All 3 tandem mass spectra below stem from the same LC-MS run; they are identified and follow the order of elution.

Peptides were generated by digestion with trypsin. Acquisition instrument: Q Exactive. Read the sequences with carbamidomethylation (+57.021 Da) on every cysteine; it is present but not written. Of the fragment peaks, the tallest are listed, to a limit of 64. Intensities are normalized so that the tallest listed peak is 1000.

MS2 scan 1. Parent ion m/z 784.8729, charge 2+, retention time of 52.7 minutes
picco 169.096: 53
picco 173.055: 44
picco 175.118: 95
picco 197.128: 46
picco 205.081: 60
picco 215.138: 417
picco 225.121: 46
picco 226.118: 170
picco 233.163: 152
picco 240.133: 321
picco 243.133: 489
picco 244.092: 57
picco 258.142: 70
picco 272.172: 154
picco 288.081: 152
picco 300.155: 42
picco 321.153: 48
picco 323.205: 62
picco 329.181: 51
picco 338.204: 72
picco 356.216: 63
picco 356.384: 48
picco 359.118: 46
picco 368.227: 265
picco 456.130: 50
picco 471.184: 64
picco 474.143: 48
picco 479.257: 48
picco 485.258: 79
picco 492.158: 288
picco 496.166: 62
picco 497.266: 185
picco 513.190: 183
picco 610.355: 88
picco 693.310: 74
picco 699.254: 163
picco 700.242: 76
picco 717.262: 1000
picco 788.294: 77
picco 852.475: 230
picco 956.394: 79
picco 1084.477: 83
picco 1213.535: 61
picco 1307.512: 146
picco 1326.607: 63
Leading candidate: ELLEKPAAPQN[+0.9840]GDGE [good, 95%]
Interpreted peaks: 205.081 [y2], 492.158 [y5], 717.262 [y7], 788.294 [y8], 956.394 [y10], 1084.477 [y11], 1213.535 [y12], 1326.607 [y13], 243.133 [b2], 356.216 [b3], 485.258 [b4], 852.475 [b8], 359.118 [y4-H2O], 474.143 [y5-H2O], 699.254 [y7-H2O], 700.242 [y7-NH3], 225.121 [b2-H2O], 338.204 [b3-H2O], 215.138 [a2], 169.096 [int. PA], 173.055 [int. N[+0.9840]G], 226.118 [int. PQ], 240.133 [int. PAA], 244.092 [int. QN[+0.9840]], 258.142 [int. EK], 288.081 [int. N[+0.9840]GD], 368.227 [int. KPAA], 513.190 [int. PQN[+0.9840]GD]

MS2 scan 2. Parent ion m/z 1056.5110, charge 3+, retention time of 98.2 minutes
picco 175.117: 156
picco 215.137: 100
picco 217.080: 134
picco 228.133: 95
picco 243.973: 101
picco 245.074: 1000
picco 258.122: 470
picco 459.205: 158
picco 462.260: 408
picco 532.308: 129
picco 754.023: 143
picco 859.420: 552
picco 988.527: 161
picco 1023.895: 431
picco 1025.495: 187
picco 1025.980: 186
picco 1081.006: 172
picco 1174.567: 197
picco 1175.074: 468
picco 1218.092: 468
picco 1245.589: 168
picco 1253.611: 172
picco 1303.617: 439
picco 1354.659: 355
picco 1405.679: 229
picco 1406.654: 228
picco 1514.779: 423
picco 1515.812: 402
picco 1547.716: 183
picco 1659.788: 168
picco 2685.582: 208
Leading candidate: DEITTTASGLQYEVINQGSGDKPNADSTVR picked at isotope +1 [good, 90%]
Interpreted peaks: 175.117 [y1], 462.260 [y4], 859.420 [y8], 1303.617 [y13], 1025.495 [y19++], 1174.567 [y22++], 1218.092 [y23++], 1253.611 [y24++], 1354.659 [y26++], 245.074 [b2], 459.205 [b4], 1081.006 [y20-NH3++], 217.080 [a2], 215.137 [int. IT], 228.133 [int. IN], 1175.074 [y22++ 13C]

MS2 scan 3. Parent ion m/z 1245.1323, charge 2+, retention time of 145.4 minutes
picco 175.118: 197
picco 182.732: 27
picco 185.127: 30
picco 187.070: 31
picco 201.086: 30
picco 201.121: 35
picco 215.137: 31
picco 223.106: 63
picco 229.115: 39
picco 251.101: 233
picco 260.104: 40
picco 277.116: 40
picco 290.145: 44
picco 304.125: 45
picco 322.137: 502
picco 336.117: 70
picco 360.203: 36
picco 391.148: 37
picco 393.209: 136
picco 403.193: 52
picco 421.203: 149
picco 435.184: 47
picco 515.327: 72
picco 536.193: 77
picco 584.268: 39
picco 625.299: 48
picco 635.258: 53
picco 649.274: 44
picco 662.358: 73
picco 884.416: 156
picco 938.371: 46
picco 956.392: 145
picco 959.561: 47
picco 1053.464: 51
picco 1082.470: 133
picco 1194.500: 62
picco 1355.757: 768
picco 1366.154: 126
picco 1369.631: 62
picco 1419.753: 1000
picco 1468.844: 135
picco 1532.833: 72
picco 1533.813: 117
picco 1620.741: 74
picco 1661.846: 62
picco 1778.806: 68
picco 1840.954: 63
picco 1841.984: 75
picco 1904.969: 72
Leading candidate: SYAVYGDAEIPFSEALLM[+15.9949]GLAVR picked at isotope +1 [good, 90%]
Interpreted peaks: 175.118 [y1], 515.327 [y5], 662.358 [y6], 959.561 [y9], 1419.753 [y13], 1532.833 [y14], 1904.969 [y18], 251.101 [b2], 322.137 [b3], 421.203 [b4], 584.268 [b5], 956.392 [b9], 1355.757 [y13-CH4SO], 1468.844 [y14-CH4SO], 1840.954 [y18-CH4SO], 304.125 [b3-H2O], 403.193 [b4-H2O], 938.371 [b9-H2O], 223.106 [a2], 393.209 [a4], 185.127 [int. AL], 187.070 [int. DA], 201.086 [int. AE], 336.117 [int. YGD], 435.184 [int. VYGD]